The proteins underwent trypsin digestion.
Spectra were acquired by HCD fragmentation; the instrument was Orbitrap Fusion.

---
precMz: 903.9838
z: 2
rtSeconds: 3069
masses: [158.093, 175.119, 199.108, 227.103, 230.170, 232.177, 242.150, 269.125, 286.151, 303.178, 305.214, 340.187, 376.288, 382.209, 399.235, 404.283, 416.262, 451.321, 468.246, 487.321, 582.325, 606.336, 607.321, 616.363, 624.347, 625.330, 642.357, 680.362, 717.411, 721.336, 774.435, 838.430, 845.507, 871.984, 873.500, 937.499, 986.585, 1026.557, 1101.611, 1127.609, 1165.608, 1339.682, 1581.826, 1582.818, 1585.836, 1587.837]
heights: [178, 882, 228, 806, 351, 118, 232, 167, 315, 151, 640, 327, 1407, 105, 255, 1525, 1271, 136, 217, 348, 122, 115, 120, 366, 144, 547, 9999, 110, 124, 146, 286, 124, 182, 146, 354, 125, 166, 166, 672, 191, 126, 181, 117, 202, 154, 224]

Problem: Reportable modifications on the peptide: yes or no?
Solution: Yes. Reportable: a TMTpro tag on the N-terminus and oxidation on M2.

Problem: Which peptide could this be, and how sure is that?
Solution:
* (+304.21)-VM(+15.99)ETGVIDPEIQR - 99%

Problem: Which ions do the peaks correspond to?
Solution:
158.093	y1-NH3
175.119	y1
199.108	int. PE-CO
227.103	int. PE
242.150	int. IQ
286.151	y2-NH3
303.178	y2
305.214	whole tag
340.187	int. PEI
376.288	a1
399.235	y3-NH3
404.283	b1
416.262	y3
468.246	int. PEIQ
487.321	b2-CH4SO
616.363	b3-CH4SO
624.347	y5-H2O
625.330	y5-NH3
642.357	y5
680.362	b3
717.411	b4-CH4SO
774.435	b5-CH4SO
838.430	b5
871.984	precursor-CH4SO++
873.500	b6-CH4SO
937.499	b6
986.585	b7-CH4SO
1026.557	y9
1101.611	b8-CH4SO
1127.609	y10
1165.608	b8
1339.682	y12-CH4SO

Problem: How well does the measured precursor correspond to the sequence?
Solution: Since the calculated m/z is 903.9832, the error works out to +0.7 ppm.

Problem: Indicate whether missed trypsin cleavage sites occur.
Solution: It has none.

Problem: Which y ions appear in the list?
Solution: y1, y2, y3, y5, y9 and y10.

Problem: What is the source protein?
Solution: Contactin-associated protein 1 (Cntnap1, P97846), residues 1189 to 1201.